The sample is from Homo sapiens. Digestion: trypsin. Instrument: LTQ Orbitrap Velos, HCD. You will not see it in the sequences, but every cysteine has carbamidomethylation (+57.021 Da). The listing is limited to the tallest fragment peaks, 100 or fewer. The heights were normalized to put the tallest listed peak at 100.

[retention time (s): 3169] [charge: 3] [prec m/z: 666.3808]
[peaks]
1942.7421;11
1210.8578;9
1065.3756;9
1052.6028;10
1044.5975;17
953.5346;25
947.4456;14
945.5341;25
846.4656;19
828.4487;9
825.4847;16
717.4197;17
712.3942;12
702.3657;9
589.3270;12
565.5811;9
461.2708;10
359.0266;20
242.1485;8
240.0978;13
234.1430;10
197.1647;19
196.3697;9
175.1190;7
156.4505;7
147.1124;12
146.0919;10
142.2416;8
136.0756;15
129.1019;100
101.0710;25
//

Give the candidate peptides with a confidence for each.
* KILQDGGLQVVEKQNLSK (prob. 0.99)

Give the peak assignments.
147.1124 = y_1, 234.1430 = y_2, 461.2708 = y_4, 589.3270 = y_5, 717.4197 = y_6, 846.4656 = y_7, 945.5341 = y_8, 1044.5975 = y_9, 712.3942 = b_7, 825.4847 = b_8, 953.5346 = b_9, 1052.6028 = b_10, 129.1019 = y_1-H2O, 828.4487 = y_7-H2O, 101.0710 = immonium Q

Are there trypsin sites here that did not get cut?
2 altogether: after K1 and K13.